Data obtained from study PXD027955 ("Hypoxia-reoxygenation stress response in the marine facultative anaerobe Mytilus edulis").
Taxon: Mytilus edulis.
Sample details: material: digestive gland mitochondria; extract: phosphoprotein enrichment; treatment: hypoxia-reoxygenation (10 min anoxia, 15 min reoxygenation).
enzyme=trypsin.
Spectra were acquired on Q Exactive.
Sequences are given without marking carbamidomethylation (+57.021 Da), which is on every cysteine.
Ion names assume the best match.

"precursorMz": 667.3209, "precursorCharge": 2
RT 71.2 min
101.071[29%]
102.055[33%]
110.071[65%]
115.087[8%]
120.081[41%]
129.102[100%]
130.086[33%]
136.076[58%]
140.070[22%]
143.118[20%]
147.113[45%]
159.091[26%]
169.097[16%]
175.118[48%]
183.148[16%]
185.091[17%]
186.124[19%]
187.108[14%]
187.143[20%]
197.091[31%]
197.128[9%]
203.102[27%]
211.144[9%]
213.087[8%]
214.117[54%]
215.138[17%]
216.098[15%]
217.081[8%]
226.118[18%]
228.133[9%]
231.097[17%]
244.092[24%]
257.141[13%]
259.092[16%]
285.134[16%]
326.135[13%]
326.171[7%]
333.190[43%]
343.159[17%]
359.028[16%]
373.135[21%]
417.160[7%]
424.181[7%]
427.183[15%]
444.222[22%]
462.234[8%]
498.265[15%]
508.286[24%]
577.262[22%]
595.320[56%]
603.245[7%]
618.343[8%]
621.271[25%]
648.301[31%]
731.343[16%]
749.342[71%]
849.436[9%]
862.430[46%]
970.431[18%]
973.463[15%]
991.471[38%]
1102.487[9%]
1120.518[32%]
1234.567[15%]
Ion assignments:
147.113,y1
333.190,y2
462.234,y3
577.262,y4
648.301,y5
749.342,y6
862.430,y7
991.471,y8
1120.518,y9
1234.567,y10
214.117,b2
343.159,b3
129.102,y1-H2O
130.086,y1-NH3
444.222,y3-H2O
731.343,y6-H2O
973.463,y8-H2O
1102.487,y9-H2O
197.091,b2-NH3
326.135,b3-NH3
186.124,a2
373.135,int NEE
417.160,int TADE
102.055,imm E
159.091,imm W
Top candidate: VNEELTADEWK, 90%
Modified residues: none; Chemical formula: C58H88N14O22; Error: +5.6 ppm